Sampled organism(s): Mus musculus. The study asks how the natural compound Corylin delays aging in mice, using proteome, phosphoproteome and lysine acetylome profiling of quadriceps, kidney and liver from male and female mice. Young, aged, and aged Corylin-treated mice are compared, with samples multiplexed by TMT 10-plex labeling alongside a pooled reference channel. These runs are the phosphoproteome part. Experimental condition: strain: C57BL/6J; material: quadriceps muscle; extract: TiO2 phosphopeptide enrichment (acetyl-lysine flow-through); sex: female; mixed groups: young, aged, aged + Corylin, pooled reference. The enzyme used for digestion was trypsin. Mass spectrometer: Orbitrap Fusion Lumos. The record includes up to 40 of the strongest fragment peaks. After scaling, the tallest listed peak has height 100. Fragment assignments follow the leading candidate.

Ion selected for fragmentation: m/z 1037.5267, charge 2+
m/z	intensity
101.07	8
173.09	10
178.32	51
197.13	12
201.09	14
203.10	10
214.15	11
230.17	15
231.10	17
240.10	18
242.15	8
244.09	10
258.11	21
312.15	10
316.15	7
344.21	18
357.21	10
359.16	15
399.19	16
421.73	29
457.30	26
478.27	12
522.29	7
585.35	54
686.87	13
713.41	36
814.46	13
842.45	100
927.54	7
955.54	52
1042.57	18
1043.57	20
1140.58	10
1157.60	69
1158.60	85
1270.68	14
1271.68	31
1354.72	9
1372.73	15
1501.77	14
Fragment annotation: 344.21 is b1+ +[TMT6plex]-N, 457.30 is b2+ +L, 585.35 is b3+ +Q, 713.41 is b4+ +Q, 842.45 is b5+ +E, 955.54 is b6+ +I, 1042.57 is b7+ +S, 1157.60 is b8+ +D, 1270.68 is b9+ +L, 244.09 is y3-H2O+, 1140.58 is b8-NH3+, 814.46 is a5+, 927.54 is a6+, 173.09 is internal AE-CO, 201.09 is internal AE, 203.10 is internal TE-CO, 214.15 is internal LQ-CO, 231.10 is internal TE, 240.10 is internal QE-H2O, 242.15 is internal LQ, 258.11 is internal QE, 316.15 is internal ISD, 359.16 is internal TEQ, 101.07 is Q immonium, 230.17 is intact tag, 1043.57 is b7+ 13C, 1158.60 is b8+ 13C
Match: [TMT6plex]-NLQQEISDLTEQIAEGG - firm
PTMs: a TMT 6/10/11-plex tag on the N-terminus; Molecular formula: C84[13C]4H145N22[15N]O34; Theoretical neutral mass: 2073.0429 Da; Mass error: -1.9 ppm; Explained intensity: 75%; Bond coverage: 9 of 16; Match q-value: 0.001; Neutral mass: 2073.039 Da; Peptide ends: one end was not made by the enzyme